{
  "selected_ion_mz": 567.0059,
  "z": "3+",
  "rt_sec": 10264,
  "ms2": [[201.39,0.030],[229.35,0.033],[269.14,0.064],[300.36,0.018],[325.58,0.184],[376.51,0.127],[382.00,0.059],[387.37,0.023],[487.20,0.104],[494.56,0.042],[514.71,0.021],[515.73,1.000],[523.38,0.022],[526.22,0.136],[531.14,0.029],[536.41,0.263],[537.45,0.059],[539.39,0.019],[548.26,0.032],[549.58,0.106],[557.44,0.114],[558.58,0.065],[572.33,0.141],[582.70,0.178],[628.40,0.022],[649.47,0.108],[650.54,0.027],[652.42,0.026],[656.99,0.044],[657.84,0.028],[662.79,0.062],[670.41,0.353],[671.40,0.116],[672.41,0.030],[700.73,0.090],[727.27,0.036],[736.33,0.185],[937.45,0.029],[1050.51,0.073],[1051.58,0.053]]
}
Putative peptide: DIASGLIGPLILC[Carbamidomethyl]K[TMT6plex] (confident)
Modified residues: carbamidomethylation on C13 and a TMT 6/10/11-plex tag on K14
Formula: C74[13C]4H136N17[15N]O21S
Error: +0.4 ppm
Matched intensity: 88%
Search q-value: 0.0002
From protein: Ceruloplasmin (Cp, Q61147)
Position in protein: 187-200
Identified fragments: 229.35 (b2), 300.36 (b3), 325.58 (y3^2+), 376.51 (y1), 382.00 (y4^2+), 387.37 (b4), 487.20 (y6^2+), 515.73 (y7^2+), 526.22 (b11^2+), 536.41 (y2), 537.45 (y2 M+1), 539.39 (b6-H2O), 557.44 (b6), 572.33 (y8^2+), 582.70 (b12^2+), 628.40 (y9^2+), 649.47 (y3), 650.54 (y3 M+1), 652.42 (b7-H2O), 656.99 (y10^2+), 662.79 (b13^2+), 670.41 (b7), 671.40 (b7 M+1), 700.73 (y11^2+), 736.33 (y12^2+), 937.45 (b10), 1050.51 (b11), 1051.58 (b11 M+1)

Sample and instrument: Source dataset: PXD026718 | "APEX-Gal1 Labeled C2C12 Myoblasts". Species of origin: Mus musculus. The study looks for cell-surface interaction partners of the glycan binding protein galectin-1 in mouse myoblasts, since these interactions influence myogenic differentiation. A proximity labeling (APEX) galectin-1 construct biotinylated nearby proteins, which were enriched on streptavidin and quantified by TMT-multiplexed LC-MS/MS. Sample details: strain: C2C12; material: myoblast cells; treatment: APEX-galectin-1 proximity labeling; extract: streptavidin enrichment of biotinylated proteins. Protein cleavage by trypsin. How were the spectra acquired? On Orbitrap Fusion, using CID. Fragment masses are of low resolution, good to about 0.5 m/z.